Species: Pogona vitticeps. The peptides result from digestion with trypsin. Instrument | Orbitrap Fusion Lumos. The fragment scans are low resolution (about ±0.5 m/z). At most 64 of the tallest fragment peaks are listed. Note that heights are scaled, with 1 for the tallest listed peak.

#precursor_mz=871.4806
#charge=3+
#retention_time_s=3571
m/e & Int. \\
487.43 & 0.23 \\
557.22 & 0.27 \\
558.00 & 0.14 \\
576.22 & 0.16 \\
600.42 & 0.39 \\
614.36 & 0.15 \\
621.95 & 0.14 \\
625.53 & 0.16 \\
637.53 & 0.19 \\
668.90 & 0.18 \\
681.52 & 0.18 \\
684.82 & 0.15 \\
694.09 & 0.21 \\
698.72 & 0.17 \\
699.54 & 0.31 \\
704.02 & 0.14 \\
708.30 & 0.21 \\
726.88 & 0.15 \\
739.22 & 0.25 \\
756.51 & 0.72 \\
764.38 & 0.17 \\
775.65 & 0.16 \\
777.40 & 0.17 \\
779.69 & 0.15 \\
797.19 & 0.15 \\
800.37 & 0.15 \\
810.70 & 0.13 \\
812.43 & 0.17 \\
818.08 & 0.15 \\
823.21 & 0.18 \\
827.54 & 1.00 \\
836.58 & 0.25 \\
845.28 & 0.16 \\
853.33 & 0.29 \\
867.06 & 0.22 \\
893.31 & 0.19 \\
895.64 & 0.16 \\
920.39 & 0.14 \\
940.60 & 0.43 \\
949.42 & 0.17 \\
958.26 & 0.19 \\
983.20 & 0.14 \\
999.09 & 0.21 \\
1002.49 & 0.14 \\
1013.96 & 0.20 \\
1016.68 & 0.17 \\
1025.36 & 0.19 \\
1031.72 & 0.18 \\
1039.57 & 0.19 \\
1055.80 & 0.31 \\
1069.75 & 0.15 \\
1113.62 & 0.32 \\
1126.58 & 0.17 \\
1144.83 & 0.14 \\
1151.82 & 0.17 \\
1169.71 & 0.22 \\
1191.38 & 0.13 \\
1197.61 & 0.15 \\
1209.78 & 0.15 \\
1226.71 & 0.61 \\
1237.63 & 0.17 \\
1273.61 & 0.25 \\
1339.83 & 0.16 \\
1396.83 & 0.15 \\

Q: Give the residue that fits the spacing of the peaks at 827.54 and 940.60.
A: A residue mass of 113.08, that of leucine or isoleucine (L/I), matches the observed gap of 113.06.

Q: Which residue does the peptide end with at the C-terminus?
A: That is arginine (R).

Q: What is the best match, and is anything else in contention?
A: EKTKVIESTQELGNDLAGVIALQR
Posterior probability: 0.99

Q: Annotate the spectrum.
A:
600.42,y5
699.54,y6
756.51,y7
827.54,y8
940.60,y9
1055.80,y10
1169.71,y11
1226.71,y12
1339.83,y13
1016.68,b9
1273.61,b11
637.53,b11++
694.09,b12++
779.69,b14++
487.43,y4 or b4
681.52,y6-H2O or b6-H2O
893.31,y17++ or b16++

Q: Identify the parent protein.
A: Spectrin beta chain (SPTBN1, A0ABM5FDW6), residues 973 to 996.

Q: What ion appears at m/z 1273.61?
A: It is b11 at m/z 1273.61: the first 11 residues (EKTKVIESTQE), charge 1+.